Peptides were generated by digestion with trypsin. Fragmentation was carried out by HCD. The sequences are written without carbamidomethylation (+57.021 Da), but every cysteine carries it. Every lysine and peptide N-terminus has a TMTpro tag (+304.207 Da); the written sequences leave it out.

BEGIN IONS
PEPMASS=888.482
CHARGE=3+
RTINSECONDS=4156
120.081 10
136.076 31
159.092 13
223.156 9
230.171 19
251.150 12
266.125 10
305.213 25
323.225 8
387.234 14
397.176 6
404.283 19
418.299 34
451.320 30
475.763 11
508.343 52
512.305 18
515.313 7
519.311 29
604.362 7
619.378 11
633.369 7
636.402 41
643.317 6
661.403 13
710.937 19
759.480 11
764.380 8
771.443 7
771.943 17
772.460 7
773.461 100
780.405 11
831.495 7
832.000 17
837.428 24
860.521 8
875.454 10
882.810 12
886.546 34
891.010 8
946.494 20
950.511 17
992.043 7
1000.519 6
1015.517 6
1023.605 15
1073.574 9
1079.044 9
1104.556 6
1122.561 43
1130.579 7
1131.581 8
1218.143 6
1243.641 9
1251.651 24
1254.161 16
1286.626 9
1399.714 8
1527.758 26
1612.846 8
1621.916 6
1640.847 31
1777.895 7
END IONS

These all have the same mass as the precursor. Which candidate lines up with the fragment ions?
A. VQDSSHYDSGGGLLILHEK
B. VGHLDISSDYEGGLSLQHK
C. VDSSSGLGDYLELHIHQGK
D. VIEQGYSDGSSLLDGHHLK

Answer: C, VDSSSGLGDYLELHIHQGK.

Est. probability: 99%
Matched peaks: imm(Y) (136.076) | internal-LH-CO (223.156) | internal-LH (251.150) | internal-HQ (266.125) | tag ion (305.213) | y4^2+ (387.234) | b1 (404.283) | y1 (451.320) | y2 (508.343) | y6^2+ (512.305) | b2 (519.311) | y3-NH3 (619.378) | y8^2+ (633.369) | y3 (636.402) | y10^2+ (771.443) | y4 (773.461) | b5 (780.405) | b6 (837.428) | precursor-NH3^3+ (882.810) | y5 (886.546) | b7 (950.511) | y6 (1023.605) | b9-H2O (1104.556) | b9 (1122.561) | y18^2+ (1130.579) | b12 (1527.758) | a13 (1612.846) | b13 (1640.847) | b14 (1777.895)